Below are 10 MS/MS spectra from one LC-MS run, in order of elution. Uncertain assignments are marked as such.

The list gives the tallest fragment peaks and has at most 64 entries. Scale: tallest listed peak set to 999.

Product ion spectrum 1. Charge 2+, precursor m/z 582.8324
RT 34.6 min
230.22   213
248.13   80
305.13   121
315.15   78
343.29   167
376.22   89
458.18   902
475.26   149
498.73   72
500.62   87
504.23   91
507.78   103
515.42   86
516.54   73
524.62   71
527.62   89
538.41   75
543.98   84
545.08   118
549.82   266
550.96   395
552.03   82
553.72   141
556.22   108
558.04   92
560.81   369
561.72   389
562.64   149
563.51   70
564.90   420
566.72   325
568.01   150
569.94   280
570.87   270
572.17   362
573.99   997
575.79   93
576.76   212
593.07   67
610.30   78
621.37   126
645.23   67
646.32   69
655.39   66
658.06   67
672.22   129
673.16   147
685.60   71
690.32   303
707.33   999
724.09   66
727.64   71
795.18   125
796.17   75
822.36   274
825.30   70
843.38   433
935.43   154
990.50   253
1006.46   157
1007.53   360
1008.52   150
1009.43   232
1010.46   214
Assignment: [+229.1629]-LDNTK[+42.0106]FR
Est. probability: 0.90
Chemical formula: C49[13C]4H86N13[15N]O15 | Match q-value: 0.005 | From protein: Serine/arginine-rich splicing factor 1 (SRSF1, Q07955) | Position in protein: 175-181 | Neutral mass: 1163.650 Da
Assigned peaks: y5 707.33, precursor-H2O(2+) 573.99, b2 458.18, b5 843.38, b3 572.17, y5-NH3 690.32, y6 822.36, b6 990.50, b1 343.29, y3-NH3 475.26, y2-NH3 305.13, a1 315.15, b5-H2O 825.30, b4-H2O 655.39

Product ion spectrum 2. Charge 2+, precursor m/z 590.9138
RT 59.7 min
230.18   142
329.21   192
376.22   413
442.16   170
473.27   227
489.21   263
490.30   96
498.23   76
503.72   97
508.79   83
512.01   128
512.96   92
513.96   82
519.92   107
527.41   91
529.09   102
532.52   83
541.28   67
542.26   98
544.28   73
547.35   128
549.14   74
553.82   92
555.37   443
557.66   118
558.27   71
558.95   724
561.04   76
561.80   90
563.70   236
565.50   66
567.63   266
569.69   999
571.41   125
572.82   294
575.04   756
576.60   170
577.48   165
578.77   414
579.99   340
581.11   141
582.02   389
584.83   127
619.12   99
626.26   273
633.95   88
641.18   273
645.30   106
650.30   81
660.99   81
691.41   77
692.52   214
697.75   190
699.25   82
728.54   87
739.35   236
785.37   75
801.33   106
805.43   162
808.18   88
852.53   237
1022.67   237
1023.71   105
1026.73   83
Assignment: no confident match
Neutral mass: 1179.813 Da

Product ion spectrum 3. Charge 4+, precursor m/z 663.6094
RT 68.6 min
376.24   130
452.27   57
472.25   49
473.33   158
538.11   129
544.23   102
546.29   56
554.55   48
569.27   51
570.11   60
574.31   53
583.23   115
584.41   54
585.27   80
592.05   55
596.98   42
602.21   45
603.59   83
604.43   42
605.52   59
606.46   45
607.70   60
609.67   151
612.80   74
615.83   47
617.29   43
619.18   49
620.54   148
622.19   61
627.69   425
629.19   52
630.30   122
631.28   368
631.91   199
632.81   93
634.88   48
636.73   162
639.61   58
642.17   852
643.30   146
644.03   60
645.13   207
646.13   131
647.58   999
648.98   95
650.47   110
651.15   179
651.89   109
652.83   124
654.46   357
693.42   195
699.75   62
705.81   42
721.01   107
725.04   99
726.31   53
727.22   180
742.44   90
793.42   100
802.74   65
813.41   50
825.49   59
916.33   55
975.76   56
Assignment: unknown
Neutral mass: 2650.408 Da

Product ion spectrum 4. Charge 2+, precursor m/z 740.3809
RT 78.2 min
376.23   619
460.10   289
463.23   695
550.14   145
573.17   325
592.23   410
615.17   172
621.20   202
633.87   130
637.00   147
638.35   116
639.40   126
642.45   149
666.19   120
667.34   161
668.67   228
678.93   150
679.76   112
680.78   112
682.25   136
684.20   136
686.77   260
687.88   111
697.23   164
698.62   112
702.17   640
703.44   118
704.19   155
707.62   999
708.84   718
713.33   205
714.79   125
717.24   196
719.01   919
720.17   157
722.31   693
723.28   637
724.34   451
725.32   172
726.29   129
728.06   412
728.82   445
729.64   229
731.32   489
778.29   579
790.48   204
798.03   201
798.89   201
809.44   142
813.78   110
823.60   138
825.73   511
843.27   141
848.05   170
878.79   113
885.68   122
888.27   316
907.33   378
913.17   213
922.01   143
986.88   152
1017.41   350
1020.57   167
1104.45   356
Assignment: unknown
Neutral mass: 1478.747 Da

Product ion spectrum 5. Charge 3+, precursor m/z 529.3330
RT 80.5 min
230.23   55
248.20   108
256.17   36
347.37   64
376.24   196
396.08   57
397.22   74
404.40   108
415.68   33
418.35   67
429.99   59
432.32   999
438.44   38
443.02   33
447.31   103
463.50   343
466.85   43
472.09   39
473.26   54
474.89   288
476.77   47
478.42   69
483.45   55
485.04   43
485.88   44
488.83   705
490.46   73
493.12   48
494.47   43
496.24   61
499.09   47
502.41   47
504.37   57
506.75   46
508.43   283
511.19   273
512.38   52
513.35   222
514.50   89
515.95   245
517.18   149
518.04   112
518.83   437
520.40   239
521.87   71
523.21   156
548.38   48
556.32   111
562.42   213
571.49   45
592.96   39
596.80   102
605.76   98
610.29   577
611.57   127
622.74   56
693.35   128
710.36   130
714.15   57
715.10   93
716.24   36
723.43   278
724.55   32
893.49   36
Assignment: [+229.1629]-NVIHK[+42.0106]IFSK[+229.1629]
Est. probability: 0.95
Chemical formula: C69[13C]8H126N16[15N]2O17 | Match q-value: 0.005 | From protein: Eukaryotic translation initiation factor 3 subunit B (EIF3B, P55884) | Position in protein: 205-213 | Neutral mass: 1584.977 Da
Assigned peaks: b5(2+) 432.32, b6(2+) 488.83, y3 610.29, y2 463.50, y4 723.43, y6(2+) 515.95, b7(2+) 562.42, y1 376.24, b4 693.35, b3 556.32, b8(3+) 404.40, y5(2+) 447.31, b8-H2O(2+) 596.80, b8(2+) 605.76, b4(2+) 347.37, y5 893.49, y4 M+1 724.55

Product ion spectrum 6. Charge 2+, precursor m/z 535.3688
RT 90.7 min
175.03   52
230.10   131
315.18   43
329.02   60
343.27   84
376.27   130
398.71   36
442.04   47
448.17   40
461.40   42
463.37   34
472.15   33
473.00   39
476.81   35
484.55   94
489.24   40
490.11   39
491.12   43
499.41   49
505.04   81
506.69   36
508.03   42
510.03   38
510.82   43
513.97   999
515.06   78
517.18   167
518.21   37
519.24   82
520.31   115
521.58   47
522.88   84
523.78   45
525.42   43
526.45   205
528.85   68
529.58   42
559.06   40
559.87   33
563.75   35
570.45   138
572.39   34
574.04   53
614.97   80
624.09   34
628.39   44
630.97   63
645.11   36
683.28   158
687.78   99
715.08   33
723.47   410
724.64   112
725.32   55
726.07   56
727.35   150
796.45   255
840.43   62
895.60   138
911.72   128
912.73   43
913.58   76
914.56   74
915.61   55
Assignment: [+229.1629]-LVQLLVR
Est. probability: 0.75
Neutral mass: 1068.723 Da
Assigned peaks: b5 796.45, precursor-H2O(2+) 526.45, b4 683.28, y6 727.35, b6 895.60, b3 570.45, b1 343.27, y1 175.03, y5 628.39, a1 315.18

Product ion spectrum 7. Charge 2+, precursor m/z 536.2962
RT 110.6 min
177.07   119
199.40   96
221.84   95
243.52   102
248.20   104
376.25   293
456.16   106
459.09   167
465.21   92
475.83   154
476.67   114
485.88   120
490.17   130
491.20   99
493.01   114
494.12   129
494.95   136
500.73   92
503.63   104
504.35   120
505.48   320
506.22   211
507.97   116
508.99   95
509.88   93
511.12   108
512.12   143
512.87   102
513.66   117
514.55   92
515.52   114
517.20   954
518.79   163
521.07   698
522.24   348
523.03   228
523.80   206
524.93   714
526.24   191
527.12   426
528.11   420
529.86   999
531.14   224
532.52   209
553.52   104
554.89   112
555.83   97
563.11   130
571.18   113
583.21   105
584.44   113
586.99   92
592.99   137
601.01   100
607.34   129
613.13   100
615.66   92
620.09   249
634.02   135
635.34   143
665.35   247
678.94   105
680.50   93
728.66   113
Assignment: no confident match
Neutral mass: 1070.578 Da

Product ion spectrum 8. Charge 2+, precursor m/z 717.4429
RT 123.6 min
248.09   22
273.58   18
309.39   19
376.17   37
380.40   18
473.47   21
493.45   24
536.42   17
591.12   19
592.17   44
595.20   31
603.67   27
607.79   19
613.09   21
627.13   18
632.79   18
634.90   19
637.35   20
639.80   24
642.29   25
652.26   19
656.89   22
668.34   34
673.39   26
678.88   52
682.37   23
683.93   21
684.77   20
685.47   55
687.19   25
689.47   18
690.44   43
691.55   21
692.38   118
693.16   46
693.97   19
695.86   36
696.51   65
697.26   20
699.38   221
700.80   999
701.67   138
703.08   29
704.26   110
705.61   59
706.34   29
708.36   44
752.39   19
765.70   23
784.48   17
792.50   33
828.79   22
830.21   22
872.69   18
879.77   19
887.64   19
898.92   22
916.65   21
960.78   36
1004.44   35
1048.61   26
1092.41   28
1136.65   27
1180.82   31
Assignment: unidentified
Neutral mass: 1432.871 Da

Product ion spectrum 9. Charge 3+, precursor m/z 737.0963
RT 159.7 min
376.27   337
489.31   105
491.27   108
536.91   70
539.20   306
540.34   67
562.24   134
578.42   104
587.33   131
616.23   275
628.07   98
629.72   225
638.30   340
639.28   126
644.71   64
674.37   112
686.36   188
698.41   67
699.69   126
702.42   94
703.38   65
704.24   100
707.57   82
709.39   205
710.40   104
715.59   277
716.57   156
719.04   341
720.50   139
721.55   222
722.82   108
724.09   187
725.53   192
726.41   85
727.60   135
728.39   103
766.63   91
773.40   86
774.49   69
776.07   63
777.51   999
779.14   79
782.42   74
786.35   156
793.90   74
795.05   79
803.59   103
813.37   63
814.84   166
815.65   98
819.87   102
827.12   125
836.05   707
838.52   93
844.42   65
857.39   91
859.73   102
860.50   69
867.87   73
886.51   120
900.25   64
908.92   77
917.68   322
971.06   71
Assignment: [+229.1629]-TDSEIALLEGLTVVYK[+229.1629]
Est. probability: 0.85
Chemical formula: C95[13C]8H171N19[15N]2O31 | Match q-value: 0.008 | From protein: Coatomer subunit zeta-1 (COPZ1, P61923) | Position in protein: 55-70 | Neutral mass: 2208.267 Da
Assigned peaks: b13-H2O(2+) 777.51, b14(2+) 836.05, y3 638.30, y1 376.27, b15(2+) 917.68, y2 539.20, b10(2+) 629.72, b11(2+) 686.36, b13(2+) 786.35, y3 M+1 639.28, y5 838.52, b8(2+) 536.91, y2 M+1 540.34

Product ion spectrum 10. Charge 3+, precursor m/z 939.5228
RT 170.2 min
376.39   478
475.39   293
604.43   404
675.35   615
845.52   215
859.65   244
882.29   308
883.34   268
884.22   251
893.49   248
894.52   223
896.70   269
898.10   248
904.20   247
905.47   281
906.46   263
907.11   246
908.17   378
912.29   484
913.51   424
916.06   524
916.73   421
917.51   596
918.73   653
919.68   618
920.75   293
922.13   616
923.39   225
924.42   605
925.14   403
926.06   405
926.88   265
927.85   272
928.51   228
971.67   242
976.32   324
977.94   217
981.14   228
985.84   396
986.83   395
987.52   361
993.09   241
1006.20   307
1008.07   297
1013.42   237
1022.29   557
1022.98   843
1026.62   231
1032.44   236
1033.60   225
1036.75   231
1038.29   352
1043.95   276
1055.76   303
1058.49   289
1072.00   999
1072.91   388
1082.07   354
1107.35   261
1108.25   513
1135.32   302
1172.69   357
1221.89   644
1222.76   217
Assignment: [+229.1629]-LSLEPLPC[+57.0215]YQLELDAAVAEVK[+229.1629]
Est. probability: 0.90
Chemical formula: C122[13C]8H212N26[15N]2O38S | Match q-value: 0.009 | From protein: NudC domain-containing protein 1 (NUDCD1, Q96RS6) | Position in protein: 25-45 | Neutral mass: 2815.547 Da
Assigned peaks: b17(2+) 1072.00, y4 675.35, b16(2+) 1022.29, y1 376.39, y7 916.73, y3 604.43, y2 475.39, b18(2+) 1107.35, b13(2+) 893.49, y6 845.52

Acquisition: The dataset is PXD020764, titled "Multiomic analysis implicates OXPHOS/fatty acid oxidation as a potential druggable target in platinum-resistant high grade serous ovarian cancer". The sample was prepared from Homo sapiens. Paired high grade serous ovarian cancer cell lines taken from three patients before and after acquiring platinum resistance were treated with carboplatin (8 and 24 hours) or vehicle, in biological triplicate, and profiled by multiomics to find pathways linked to resistance. These runs are the acetylome of the cell lines, multiplexed as six TMT-10plex groups, each with a pooled bridge channel. Sample conditions: material: cells; health: high grade serous ovarian cancer; extract: acetyl-lysine peptide enrichment (acetylome); multiplexed conditions: cell line pairs (platinum-sensitive and resistant), carboplatin 8 h, 24 h or vehicle, plus bridge channel. Cleaved with trypsin. Mass spectrometer: Orbitrap Fusion. Fragmentation method: CID. Expect fragment mass errors of up to 0.5 m/z.